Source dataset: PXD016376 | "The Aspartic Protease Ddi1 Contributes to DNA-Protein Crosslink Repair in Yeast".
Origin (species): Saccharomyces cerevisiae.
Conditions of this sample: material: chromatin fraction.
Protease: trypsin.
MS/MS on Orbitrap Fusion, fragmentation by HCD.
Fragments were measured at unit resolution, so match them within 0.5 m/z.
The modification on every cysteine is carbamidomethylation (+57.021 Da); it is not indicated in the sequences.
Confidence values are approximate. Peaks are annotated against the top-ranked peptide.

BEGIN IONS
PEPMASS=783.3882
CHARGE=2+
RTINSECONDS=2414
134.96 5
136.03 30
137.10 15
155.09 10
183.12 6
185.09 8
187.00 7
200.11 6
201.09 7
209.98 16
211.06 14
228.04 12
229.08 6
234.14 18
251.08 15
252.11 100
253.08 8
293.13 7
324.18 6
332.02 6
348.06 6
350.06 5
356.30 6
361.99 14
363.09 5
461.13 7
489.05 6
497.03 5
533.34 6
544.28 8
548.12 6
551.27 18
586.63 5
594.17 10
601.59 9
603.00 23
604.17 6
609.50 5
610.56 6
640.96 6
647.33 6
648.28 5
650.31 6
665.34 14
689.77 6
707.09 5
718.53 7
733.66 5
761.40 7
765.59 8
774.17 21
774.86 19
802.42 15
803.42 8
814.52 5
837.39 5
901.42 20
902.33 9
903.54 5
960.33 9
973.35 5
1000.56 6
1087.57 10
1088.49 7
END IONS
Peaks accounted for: 136.03 imm(Y) | 155.09 y1 | 187.00 b2 | 234.14 y2-H2O | 252.11 y2 | 332.02 b3-H2O | 350.06 b3 | 461.13 b4-H2O | 544.28 y10²⁺ | 548.12 b5-H2O | 594.17 y5 | 665.34 y6 or b6 | 774.17 prec-H2O²⁺ | 802.42 y7 | 803.42 y7 iso1 | 901.42 y8 or b8 | 1000.56 y9 | 1087.57 y10 | 1088.49 y10 iso1
Proposed peptides:
- EGYESVVHALNDPK[Label:13C(6)15N(2)], 0.99
Modifications: a heavy SILAC label on K14
Calculated mass: 1564.7613 Da
Residues whose order the peaks leave open: E1-G2, H8-A9, L10-D12